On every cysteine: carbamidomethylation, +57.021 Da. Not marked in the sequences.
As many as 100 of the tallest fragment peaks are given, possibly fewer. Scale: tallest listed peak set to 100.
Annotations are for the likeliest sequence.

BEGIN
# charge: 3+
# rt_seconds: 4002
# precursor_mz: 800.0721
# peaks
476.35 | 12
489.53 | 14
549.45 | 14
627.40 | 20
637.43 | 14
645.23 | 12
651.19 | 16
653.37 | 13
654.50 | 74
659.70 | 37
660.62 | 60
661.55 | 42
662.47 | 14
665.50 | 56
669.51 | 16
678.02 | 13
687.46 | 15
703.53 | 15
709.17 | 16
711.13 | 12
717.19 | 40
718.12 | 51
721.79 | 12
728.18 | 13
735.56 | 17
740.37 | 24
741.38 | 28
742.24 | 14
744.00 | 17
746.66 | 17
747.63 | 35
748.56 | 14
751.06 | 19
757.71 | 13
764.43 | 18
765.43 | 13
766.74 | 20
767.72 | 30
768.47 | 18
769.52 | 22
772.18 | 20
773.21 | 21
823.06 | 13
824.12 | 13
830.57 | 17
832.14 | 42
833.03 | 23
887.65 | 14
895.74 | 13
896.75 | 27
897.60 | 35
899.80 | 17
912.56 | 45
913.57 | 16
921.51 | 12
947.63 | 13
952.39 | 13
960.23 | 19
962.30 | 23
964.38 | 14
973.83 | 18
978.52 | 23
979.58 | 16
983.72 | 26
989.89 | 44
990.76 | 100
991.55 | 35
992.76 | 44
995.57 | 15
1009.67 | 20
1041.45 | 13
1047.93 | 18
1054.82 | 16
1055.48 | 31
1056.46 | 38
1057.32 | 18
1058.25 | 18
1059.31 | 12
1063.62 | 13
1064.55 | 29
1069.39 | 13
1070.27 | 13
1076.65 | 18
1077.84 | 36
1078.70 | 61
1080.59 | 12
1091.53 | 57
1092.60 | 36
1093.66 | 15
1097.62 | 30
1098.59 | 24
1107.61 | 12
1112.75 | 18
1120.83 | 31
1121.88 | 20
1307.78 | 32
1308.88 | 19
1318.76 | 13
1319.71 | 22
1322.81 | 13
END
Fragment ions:
- y5, 627.40
- y6, 740.37
- y8, 912.56
- y10, 1097.62
- y12, 1307.78
- y12^2, 654.50
- y13^2, 711.13
- y17^2, 964.38
- y18^2, 992.76
- b9, 978.52
- b10, 1091.53
- b14^2, 744.00
- b18^2, 960.23
- b19^2, 1009.67
- y9 or y18-18^2, 983.72
- y8 isotope, 913.57
- b9 isotope, 979.58
- b10 isotope, 1092.60
- y10 isotope, 1098.59
- y12 isotope, 1308.88
Match: GVEEGQEQVIPINAGDLFVHPK, carrying a sodium ion in place of a proton (+21.982 Da) at an undetermined site
Confidence: 90%
Other possibilities: -

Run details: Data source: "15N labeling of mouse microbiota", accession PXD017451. Experimental condition: organism: Mus musculus gut microbiota; material: stool; treatment: 15N-labelled diet; mixture: labelled sample plus unlabelled day 0 reference. The proteins underwent trypsin digestion. Mass spectrometer: LTQ Orbitrap Elite. Fragmentation method: CID. Fragment masses are of low resolution, good to about 0.5 m/z.